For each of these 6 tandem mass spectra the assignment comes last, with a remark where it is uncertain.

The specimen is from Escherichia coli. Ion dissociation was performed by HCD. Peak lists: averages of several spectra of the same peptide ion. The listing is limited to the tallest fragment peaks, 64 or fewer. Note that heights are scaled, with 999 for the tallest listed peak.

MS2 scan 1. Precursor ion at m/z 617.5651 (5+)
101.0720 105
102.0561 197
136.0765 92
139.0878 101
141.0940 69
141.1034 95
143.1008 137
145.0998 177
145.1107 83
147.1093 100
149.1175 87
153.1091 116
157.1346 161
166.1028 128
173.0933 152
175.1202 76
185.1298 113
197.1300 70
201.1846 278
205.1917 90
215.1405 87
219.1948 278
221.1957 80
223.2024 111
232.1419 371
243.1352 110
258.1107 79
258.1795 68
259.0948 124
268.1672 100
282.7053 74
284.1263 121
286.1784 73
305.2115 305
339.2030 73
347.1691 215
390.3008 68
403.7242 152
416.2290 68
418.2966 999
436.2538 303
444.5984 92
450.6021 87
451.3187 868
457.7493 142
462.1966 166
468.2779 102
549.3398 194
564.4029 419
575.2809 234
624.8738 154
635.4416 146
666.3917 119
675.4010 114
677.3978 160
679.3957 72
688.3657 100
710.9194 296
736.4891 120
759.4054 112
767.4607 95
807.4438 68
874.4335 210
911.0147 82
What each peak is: {"immonium E": 102.0561, "int(TAI-H2O)": 268.1672, "y2 2+": 282.7053, "int(PAD)": 284.1263, "int(TAI)": 286.1784, "whole tag": 305.2115, "a1": 390.3008, "b1": 418.2966, "y1": 451.3187, "y2": 564.4029, "b6 2+": 624.8738, "y3": 635.4416, "b7-H2O 2+": 666.3917, "b7 2+": 675.4010, "b8 2+": 710.9194, "y4": 736.4891, "b9 2+": 767.4607, "b12 2+": 911.0147}
Rank 1: [+304.2054]-LPADDK[+304.2054]TAIESALTALETALK[+304.2054]
Posterior probability: 0.99
Runners-up: nothing close
PTMs: an iTRAQ 8-plex tag on the N-terminus, an iTRAQ 8-plex tag on K6 and an iTRAQ 8-plex tag on K21; Intensity explained: 42%; Source protein: Chaperone protein DnaK (dnaK, P0A6Y8)

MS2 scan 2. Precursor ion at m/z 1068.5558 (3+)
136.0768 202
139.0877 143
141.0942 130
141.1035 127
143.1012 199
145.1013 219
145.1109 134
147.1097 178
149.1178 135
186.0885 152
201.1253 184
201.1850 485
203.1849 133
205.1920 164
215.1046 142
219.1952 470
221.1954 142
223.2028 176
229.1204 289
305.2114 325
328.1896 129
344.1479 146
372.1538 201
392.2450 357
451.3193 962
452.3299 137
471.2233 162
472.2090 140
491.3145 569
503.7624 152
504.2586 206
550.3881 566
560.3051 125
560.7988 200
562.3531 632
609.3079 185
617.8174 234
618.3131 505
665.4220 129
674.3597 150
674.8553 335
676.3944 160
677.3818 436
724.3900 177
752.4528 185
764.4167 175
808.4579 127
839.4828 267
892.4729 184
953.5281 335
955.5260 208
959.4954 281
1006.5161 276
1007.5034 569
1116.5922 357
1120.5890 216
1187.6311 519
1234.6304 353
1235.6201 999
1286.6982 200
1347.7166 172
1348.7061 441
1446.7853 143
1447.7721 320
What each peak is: {"immonium Y": 136.0768, "int(AN)": 186.0885, "int(DI-CO)": 201.1253, "int(VN[+0.9840])": 215.1046, "int(DI)": 229.1204, "whole tag": 305.2114, "int(DLV)": 328.1896, "int(DID)": 344.1479, "int(N[+0.9840]ANA)": 372.1538, "b1": 392.2450, "y1": 451.3193, "y1 M+1": 452.3299, "int(QDID)": 472.2090, "b2": 491.3145, "y2": 550.3881, "b3": 562.3531, "y3": 665.4220, "b4": 677.3818, "y4": 752.4528, "b5": 764.4167, "y5": 839.4828, "b6": 892.4729, "y6": 953.5281, "b7": 1007.5034, "y7": 1116.5922, "b8": 1120.5890, "y8": 1187.6311, "b9": 1235.6201, "y9": 1286.6982, "b10": 1348.7061, "b11": 1447.7721}
Rank 1: [+304.2054]-SVAN[+0.9840]SQDIDLVVN[+0.9840]ANAVAYNSSDVK[+304.2054]
Posterior probability: 0.60
Runners-up: [+304.2054]-SVAN[+0.9840]SQDIDLVVNAN[+0.9840]AVAYNSSDVK[+304.2054] (confidence 0.40)

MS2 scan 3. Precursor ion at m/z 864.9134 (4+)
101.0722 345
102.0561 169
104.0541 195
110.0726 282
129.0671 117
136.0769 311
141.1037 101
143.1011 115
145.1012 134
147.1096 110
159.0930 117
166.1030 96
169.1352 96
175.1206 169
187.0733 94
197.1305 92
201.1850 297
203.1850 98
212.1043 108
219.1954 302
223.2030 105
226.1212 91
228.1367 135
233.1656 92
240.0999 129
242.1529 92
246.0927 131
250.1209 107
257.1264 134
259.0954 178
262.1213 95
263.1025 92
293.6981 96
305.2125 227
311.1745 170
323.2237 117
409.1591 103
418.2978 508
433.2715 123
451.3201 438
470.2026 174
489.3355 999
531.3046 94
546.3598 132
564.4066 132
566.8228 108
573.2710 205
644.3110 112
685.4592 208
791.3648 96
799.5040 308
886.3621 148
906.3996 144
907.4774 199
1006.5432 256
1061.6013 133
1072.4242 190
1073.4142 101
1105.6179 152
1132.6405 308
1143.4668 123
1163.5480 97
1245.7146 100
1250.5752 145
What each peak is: {"immonium Q": 101.0722, "immonium E": 102.0561, "immonium M": 104.0541, "immonium H": 110.0726, "immonium Y": 136.0769, "y2-H2O": 187.0733, "int(QAG)": 257.1264, "whole tag": 305.2125, "int(PVN)": 311.1745, "int(FM[+15.9949]N)": 409.1591, "b1": 418.2978, "y4": 470.2026, "b2": 489.3355, "int(PVNFD)": 573.2710, "int(PVNFDA)": 644.3110, "b4": 685.4592, "b5": 799.5040, "y8": 886.3621, "b7": 1061.6013, "y10": 1072.4242, "y10 M+1": 1073.4142, "b8": 1132.6405, "y11": 1143.4668, "b9": 1245.7146}
Rank 1: [+304.2054]-LAPVNFDALFM[+15.9949]NYLQQQAGEGTEEHQDA
Posterior probability: 0.90
Runners-up: nothing close
PTMs: an iTRAQ 8-plex tag on the N-terminus and oxidation on M11; Intensity explained: 51%; Source protein: Protein-export protein SecB (secB, P0AG86)

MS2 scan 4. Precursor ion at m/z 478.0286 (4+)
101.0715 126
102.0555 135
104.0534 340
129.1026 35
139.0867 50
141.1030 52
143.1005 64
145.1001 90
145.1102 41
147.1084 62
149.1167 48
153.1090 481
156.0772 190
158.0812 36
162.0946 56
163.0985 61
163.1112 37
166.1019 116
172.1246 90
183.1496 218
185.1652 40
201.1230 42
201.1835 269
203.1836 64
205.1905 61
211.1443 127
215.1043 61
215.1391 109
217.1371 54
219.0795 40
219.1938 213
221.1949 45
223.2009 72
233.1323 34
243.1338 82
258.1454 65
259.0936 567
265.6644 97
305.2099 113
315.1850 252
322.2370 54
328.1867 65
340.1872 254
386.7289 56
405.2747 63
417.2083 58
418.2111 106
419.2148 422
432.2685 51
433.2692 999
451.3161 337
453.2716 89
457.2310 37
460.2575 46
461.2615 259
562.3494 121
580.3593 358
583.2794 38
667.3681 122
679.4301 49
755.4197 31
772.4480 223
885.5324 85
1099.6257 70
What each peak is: {"immonium Q": 101.0715, "immonium E": 102.0555, "immonium M": 104.0534, "whole tag": 305.2099, "int(LVD)": 328.1867, "int(PLE)": 340.1872, "a1": 405.2747, "b1": 433.2692, "y1": 451.3161, "int(PLEL)": 453.2716, "int(ELVD)": 457.2310, "y2-H2O": 562.3494, "y2": 580.3593, "int(PLELVD)": 667.3681, "y3": 679.4301, "b4-NH3": 755.4197, "b4": 772.4480, "b5": 885.5324, "b7": 1099.6257}
Rank 1: [+304.2054]-QPLELVDMVEK[+304.2054]
Posterior probability: 0.99
Runners-up: nothing close
PTMs: an iTRAQ 8-plex tag on the N-terminus and an iTRAQ 8-plex tag on K11; Intensity explained: 41%; Source protein: Small ribosomal subunit protein uS9 (rpsI, P0A7X3)

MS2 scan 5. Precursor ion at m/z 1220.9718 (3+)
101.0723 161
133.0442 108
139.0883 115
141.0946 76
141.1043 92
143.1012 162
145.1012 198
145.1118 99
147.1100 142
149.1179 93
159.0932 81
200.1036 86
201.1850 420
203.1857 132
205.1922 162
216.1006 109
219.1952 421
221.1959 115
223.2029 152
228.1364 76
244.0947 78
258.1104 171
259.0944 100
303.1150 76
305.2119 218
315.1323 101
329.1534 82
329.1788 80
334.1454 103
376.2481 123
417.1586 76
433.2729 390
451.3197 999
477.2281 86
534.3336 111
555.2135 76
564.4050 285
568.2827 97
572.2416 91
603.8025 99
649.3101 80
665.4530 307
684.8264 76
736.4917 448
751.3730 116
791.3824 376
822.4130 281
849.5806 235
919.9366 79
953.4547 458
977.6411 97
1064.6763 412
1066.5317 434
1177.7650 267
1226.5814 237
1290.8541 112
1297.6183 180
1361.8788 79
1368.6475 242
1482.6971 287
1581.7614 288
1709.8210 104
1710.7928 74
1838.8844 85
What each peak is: {"immonium Q": 101.0723, "immonium C(cam)": 133.0442, "int(AQ)": 200.1036, "int(SQ)": 216.1006, "int(VQ)": 228.1364, "int(QD)": 244.0947, "int(QE)": 258.1104, "int(C[+57.0215]AA)": 303.1150, "whole tag": 305.2119, "int(AQD)": 315.1323, "int(QEA)": 329.1534, "int(ISQ)": 329.1788, "int(DFA)": 334.1454, "int(C[+57.0215]AAN)": 417.1586, "b1": 433.2729, "y1": 451.3197, "b2": 534.3336, "y2": 564.4050, "y3": 665.4530, "y4": 736.4917, "b4": 751.3730, "b5": 822.4130, "y5": 849.5806, "b6": 953.4547, "y6": 977.6411, "y7": 1064.6763, "b7": 1066.5317, "y8": 1177.7650, "b8": 1226.5814, "y9": 1290.8541, "b9": 1297.6183, "y10": 1361.8788, "b10": 1368.6475, "b11": 1482.6971, "b12": 1581.7614, "b13": 1709.8210, "b14": 1838.8844}
Rank 1: [+304.2054]-QTGC[+57.0215]AMLC[+57.0215]AANVQEAQDFALISQIATLK[+304.2054]
Posterior probability: 0.99
Runners-up: nothing close
PTMs: an iTRAQ 8-plex tag on the N-terminus, carbamidomethylation on C4, carbamidomethylation on C8 and an iTRAQ 8-plex tag on K28; Intensity explained: 68%; Source protein: Probable pyruvate-flavodoxin oxidoreductase (ydbK, P52647)

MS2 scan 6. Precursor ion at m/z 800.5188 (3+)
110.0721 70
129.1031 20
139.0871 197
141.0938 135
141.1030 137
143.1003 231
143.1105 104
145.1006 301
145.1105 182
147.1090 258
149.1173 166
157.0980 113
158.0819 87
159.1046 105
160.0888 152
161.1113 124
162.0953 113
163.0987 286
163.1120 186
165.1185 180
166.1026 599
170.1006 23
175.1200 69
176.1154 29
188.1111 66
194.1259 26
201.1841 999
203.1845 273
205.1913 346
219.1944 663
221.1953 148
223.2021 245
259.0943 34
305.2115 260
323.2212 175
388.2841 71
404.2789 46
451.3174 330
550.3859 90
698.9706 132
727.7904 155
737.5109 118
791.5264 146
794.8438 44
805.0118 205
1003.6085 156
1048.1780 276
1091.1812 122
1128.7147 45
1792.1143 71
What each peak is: {"whole tag": 305.2115, "y1": 451.3174, "y2": 550.3859, "b4 2+": 698.9706, "b1": 737.5109, "y4": 791.5264, "parent-NH3 3+": 794.8438, "b6 2+": 805.0118, "y6": 1003.6085}
Rank 1: [+304.2054]-K[+304.2054]LNK[+304.2054]PDLQVK[+304.2054]
Posterior probability: 0.90
Runners-up: nothing close
PTMs: an iTRAQ 8-plex tag on the N-terminus, an iTRAQ 8-plex tag on K1, an iTRAQ 8-plex tag on K4 and an iTRAQ 8-plex tag on K10; Intensity explained: 16%; Source protein: Glutamate/aspartate import solute-binding protein (gltI, P37902)